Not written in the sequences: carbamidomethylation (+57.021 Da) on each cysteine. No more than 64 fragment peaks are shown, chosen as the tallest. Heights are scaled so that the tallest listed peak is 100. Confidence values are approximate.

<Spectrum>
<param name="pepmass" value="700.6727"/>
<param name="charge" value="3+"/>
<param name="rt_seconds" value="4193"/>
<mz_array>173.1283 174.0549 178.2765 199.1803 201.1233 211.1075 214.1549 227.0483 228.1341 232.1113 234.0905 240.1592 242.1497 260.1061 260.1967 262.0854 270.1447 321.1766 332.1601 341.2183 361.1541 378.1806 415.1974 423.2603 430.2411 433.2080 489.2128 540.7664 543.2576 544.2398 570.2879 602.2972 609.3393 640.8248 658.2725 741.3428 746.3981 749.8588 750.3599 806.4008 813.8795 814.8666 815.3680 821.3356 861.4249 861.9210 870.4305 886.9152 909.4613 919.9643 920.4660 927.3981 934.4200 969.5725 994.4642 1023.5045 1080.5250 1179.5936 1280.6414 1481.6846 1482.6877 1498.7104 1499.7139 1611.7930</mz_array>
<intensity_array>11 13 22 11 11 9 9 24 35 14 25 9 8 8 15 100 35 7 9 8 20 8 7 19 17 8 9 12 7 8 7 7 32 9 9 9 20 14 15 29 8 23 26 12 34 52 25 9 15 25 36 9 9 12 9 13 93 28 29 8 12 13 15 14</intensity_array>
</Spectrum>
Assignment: TCVQLW[+31.9898]TVGNYHWYLK
Probability correct: 90%
Other candidates: n/a
Formula: C98H138N24O26S
Calculated monoisotopic mass: 2098.9935 Da
Explained intensity: 74%
Order not shown by the fragments: T1-C2, L15-K16
Matched peaks: 173.1283 TV-28 internal, 201.1233 TV internal, 214.1549 QL-28 internal, 228.1341 VQ internal, 232.1113 CV-28 internal, 234.0905 a2, 242.1497 QL internal, 260.1061 CV internal, 260.1967 y2, 262.0854 b2, 332.1601 LW[+31.9898] internal, 341.2183 VQL internal, 361.1541 b3, 415.1974 LW[+31.9898]T-18 internal, 423.2603 y3, 433.2080 LW[+31.9898]T internal, 489.2128 b4, 540.7664 y8(2+), 602.2972 b5, 609.3393 y4, 640.8248 y10(2+), 741.3428 y11-17(2+), 746.3981 y5, 749.8588 y11(2+), 750.3599 y11(2+) 13C, 806.4008 y12(2+), 861.4249 y13-18(2+), 861.9210 y13-17(2+), 870.4305 y13(2+), 909.4613 y6, 919.9643 y14(2+), 920.4660 y14(2+) 13C, 1023.5045 y7, 1080.5250 y8, 1179.5936 y9, 1280.6414 y10, 1481.6846 y11-17, 1482.6877 y11-17 13C, 1498.7104 y11, 1499.7139 y11 13C, 1611.7930 y12

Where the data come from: The peptides result from digestion with trypsin. Tandem mass spectra were obtained on Orbitrap Fusion Lumos.